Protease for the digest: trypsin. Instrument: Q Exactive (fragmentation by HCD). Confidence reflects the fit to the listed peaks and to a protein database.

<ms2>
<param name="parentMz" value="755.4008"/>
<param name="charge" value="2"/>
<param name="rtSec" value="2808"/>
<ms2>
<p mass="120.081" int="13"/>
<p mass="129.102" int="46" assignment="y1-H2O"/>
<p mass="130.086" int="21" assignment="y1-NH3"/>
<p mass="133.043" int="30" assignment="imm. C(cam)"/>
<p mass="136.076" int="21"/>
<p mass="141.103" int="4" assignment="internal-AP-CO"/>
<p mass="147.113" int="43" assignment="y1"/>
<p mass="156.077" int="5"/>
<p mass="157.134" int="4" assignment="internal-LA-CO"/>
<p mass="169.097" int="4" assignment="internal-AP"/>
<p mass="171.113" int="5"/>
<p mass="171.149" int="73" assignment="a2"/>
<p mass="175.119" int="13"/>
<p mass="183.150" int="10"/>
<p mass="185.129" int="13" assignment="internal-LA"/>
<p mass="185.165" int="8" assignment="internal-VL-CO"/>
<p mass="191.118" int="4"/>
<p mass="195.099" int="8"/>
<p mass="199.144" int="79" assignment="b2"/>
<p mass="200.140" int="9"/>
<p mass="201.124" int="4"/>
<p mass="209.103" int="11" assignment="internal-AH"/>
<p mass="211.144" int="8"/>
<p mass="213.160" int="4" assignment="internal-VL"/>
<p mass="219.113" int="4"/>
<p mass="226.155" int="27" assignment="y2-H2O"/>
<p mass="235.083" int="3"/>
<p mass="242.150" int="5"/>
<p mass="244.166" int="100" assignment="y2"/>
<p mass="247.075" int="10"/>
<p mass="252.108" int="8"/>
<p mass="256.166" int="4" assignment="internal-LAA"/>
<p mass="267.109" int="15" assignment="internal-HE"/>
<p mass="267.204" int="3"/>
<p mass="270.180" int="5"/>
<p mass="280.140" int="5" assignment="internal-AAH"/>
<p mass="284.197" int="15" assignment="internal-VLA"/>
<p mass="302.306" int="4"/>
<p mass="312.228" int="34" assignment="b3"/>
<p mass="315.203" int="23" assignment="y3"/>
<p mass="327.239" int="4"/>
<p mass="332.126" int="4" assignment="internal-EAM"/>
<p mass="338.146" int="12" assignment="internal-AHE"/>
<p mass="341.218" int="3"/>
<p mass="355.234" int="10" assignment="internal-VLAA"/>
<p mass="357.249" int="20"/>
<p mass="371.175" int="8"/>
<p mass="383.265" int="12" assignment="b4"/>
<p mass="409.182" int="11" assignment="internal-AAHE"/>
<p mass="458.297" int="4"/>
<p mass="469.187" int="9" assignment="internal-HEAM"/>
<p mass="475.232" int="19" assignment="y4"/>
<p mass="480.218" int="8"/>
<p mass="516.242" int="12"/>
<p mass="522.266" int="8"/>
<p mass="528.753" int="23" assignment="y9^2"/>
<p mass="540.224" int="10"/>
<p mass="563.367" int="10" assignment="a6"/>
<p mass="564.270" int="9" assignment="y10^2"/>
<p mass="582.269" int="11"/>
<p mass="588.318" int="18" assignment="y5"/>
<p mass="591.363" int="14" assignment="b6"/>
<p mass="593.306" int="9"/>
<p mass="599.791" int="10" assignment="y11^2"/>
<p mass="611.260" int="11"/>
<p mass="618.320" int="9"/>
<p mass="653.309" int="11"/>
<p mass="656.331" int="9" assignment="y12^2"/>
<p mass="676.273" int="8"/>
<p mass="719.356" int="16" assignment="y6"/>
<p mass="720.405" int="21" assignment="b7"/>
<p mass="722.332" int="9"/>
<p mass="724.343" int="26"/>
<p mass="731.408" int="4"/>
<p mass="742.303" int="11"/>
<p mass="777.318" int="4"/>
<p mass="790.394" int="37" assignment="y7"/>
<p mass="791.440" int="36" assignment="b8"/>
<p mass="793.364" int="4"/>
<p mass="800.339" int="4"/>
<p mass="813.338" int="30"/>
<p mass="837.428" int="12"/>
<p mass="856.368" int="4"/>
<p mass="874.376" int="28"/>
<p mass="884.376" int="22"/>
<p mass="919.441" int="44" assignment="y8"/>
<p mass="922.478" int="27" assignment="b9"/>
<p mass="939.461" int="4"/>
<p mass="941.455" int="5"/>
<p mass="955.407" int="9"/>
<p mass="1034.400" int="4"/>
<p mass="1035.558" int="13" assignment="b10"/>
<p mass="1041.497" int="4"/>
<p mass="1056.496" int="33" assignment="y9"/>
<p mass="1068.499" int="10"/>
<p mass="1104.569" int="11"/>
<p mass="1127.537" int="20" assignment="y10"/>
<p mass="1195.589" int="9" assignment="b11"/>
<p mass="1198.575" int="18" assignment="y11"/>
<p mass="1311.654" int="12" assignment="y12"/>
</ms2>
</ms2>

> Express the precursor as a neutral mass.
Evaluating 2 × (m/z − 1.00728) gives 1508.787 Da.

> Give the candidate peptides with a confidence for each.
VVLAAHEAMLC[+57.0215]APK
Certainty: 0.99

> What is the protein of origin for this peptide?
TRPM8 channel-associated factor 2 (Tcaf2, Q921K8), residues 269 to 282.